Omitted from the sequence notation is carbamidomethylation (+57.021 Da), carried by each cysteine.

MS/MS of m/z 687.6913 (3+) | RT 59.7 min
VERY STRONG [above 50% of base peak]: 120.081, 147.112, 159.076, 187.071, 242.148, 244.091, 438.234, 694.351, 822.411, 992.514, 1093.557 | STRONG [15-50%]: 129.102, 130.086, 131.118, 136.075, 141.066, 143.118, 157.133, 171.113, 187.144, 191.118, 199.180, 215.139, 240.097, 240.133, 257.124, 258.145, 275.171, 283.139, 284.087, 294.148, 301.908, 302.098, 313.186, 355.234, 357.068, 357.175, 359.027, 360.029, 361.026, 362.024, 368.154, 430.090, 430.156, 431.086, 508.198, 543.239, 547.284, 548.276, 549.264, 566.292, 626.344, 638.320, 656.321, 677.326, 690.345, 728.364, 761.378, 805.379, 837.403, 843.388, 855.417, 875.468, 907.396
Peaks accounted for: 147.112 is y_1; 275.171 is y_2; 438.234 is y_3; 566.292 is y_4; 694.351 is y_5; 822.411 is y_6; 992.514 is y_8; 1093.557 is y_9; 547.284 is y_9(2+); 187.071 is b_2; 302.098 is b_3; 430.156 is b_4; 543.239 is b_5; 656.321 is b_6; 855.417 is b_8; 129.102 is y_1-H2O; 130.086 is y_1-NH3; 258.145 is y_2-NH3; 549.264 is y_4-NH3; 677.326 is y_5-NH3; 805.379 is y_6-NH3; 284.087 is b_3-H2O; 837.403 is b_8-H2O; 159.076 is a_2; 143.118 is int. GL-CO; 171.113 is int. GL; 187.144 is int. IT-CO; 215.139 is int. IT; 242.148 is int. QL; 244.091 is int. DQ; 257.124 is int. QQ; 313.186 is int. LQA; 355.234 is int. QLL; 357.175 is int. DQL; 136.075 is immonium Y
Candidate: GEDQLLQAITGLQQQYQK
ID confidence: confident
Lower-ranked matches: none close
Chemical formula: C89H145N25O31; Calculated mass: 2060.0538 Da; Share of listed intensity explained: 65%; Bonds covered: 14 of 17; Residues the ladder does not order: G1-E2, Q7-A8, G11-L12

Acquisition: The peptides come from proteins digested with trypsin. The spectra come from Q Exactive, and fragmentation was by HCD.